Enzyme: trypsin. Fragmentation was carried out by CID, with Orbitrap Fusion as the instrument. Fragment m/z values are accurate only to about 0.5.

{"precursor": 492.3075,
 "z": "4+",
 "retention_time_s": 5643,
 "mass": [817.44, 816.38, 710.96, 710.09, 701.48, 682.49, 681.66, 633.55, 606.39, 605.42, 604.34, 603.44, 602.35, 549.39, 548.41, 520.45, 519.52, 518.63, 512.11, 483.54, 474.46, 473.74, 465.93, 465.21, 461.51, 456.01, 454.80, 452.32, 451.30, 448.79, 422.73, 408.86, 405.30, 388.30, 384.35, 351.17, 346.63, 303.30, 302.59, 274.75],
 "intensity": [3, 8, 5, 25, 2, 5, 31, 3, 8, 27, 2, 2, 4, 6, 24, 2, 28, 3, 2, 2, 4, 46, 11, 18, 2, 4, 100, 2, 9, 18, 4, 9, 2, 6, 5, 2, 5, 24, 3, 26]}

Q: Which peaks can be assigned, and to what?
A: 451.30 (y1 +K(tmtpro)), 548.41 (y2 +P), 274.75 (y2 2+), 605.42 (y3 +G), 303.30 (y3 2+), 519.52 (y4 2+ +K(tmtpro)), 633.55 (y6 2+ +DI), 602.35 (b3 +(tmtpro)-APE), 701.48 (b4 +V), 816.38 (b5 +D), 408.86 (b5 2+), 465.21 (b6 2+ +I), 681.66 (b7 2+ +K(tmtpro)), 710.09 (b8 2+ +G), 452.32 (y1 M+1), 549.39 (y2 M+1), 603.44 (b3 M+1), 606.39 (y3 M+1), 817.44 (b5 M+1)

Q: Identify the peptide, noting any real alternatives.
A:
#1 (tmtpro)-APEVDIK(tmtpro)GPK(tmtpro) (0.90)
#2 (tmtpro)-GPEIDIK(tmtpro)GPK(tmtpro) (0.10)
The evidence is split between these peptides.